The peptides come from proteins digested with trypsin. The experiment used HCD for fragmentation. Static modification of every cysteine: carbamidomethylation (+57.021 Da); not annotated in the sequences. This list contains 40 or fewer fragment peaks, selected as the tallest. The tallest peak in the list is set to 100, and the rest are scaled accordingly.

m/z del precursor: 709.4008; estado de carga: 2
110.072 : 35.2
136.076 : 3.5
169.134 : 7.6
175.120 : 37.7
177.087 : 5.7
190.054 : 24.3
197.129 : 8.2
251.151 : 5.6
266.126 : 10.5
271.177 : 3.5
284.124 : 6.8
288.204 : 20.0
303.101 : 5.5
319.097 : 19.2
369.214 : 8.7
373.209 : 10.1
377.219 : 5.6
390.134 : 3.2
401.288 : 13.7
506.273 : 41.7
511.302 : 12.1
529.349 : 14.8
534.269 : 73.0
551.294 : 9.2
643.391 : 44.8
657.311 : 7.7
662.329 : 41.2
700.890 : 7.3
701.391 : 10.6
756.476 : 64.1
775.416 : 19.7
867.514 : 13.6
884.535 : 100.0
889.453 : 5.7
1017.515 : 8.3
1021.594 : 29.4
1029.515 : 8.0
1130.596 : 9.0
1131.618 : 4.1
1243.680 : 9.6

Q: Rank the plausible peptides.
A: [Gln->pyro-Glu]-QATLHQLNQILR - 0.99

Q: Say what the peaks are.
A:
  884.535 y7
  534.269 b5
  756.476 y6
  643.391 y5
  506.273 a5
  662.329 b6
  175.120 y1
  110.072 imm(H)
  1021.594 y8
  288.204 y2
  775.416 b7
  529.349 y4
  401.288 y3
  867.514 y7-NH3
  511.302 y8++
  701.391 p-NH3++ M+1
  266.126 internal HQ
  1243.680 b11
  1130.596 b10
  1017.515 b9
  700.890 p-NH3++
  284.124 b3
  889.453 b8
  251.151 internal LH
  271.177 y2-NH3

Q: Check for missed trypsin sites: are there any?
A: Missed cleavages: none.

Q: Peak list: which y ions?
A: y1, y2, y3, y4, y5, y6, y7 and y8.

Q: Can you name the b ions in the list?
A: b3, b5, b6, b7, b8, b9, b10 and b11.